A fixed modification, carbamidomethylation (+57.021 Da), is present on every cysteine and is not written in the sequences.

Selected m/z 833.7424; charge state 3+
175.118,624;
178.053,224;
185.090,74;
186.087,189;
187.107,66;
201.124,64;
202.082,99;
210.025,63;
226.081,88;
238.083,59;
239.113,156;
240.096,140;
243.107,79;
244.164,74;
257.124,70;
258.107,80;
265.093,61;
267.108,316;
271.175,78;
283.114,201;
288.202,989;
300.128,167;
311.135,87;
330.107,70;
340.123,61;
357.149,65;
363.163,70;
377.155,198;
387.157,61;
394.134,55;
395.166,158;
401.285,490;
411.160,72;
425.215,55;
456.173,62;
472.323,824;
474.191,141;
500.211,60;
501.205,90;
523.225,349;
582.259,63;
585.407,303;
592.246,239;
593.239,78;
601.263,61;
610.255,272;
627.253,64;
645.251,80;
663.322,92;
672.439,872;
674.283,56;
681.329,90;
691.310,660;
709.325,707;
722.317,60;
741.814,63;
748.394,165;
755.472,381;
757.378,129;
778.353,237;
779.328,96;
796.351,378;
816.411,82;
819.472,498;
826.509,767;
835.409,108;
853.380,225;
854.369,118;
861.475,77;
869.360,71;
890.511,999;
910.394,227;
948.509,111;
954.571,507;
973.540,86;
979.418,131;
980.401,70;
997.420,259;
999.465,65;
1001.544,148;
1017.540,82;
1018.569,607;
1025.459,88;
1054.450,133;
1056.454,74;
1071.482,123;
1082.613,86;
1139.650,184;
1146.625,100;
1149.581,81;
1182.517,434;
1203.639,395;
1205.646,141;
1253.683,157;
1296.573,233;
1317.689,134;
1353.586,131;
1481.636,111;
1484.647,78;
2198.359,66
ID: HEQQSVSGGSGQNGQQAM(+15.99)SLAILR, probability 99%
Modified residues: oxidation on M18; Formula: C100H167N35O38S; Backbone bonds with an ion: 22 of 23; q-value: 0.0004; Taxon: Mus musculus; Neutral mass: 2498.205 Da; Residues whose order the peaks leave open: H1-E2
Fragment annotation: 175.118 [y1]; 186.087 [internal GQ]; 187.107 [internal SV]; 201.124 [internal SL]; 202.082 [internal SGG]; 239.113 [a2]; 243.107 [internal QN]; 257.124 [internal QQ]; 267.108 [b2]; 271.175 [y2-NH3]; 288.202 [y2]; 300.128 [internal GQN]; 357.149 [internal GQNG]; 377.155 [b3-H2O]; 395.166 [b3]; 401.285 [y3]; 472.323 [y4]; 523.225 [b4]; 582.259 [a5]; 585.407 [y5]; 592.246 [b5-H2O]; 610.255 [b5]; 672.439 [y6]; 681.329 [a6]; 691.310 [b6-H2O]; 709.325 [b6]; 755.472 [y7-CH4SO]; 778.353 [b7-H2O]; 779.328 [b7-NH3]; 796.351 [b7]; 819.472 [y7]; 826.509 [y8-CH4SO]; 853.380 [b8]; 890.511 [y8]; 910.394 [b9]; 954.571 [y9-CH4SO]; 979.418 [b10-H2O]; 980.401 [b10-NH3]; 997.420 [b10]; 1001.544 [y9-NH3]; 1018.569 [y9]; 1054.450 [b11]; 1139.650 [y11-CH4SO]; 1146.625 [y10]; 1182.517 [b12]; 1203.639 [y11]; 1253.683 [y12-CH4SO]; 1317.689 [y12]; 1353.586 [b14]; 1481.636 [b15]
Further peaks fit a co-eluting peptide: EQLM(+15.99)NSSLGSGTASLR (2+, m/z 833.91): 258.107 [b2]; 748.394 [y8]; 861.475 [y9]; 948.509 [y10]; 1149.581 [y12]

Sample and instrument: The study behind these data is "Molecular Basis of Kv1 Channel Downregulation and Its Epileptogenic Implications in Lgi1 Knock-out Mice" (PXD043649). The sample under study is from Mus musculus. The sample: extract: anti-Kv1.2 immunoprecipitate (CHAPS-solubilised). Protease: trypsin. Instrument of acquisition: Q Exactive.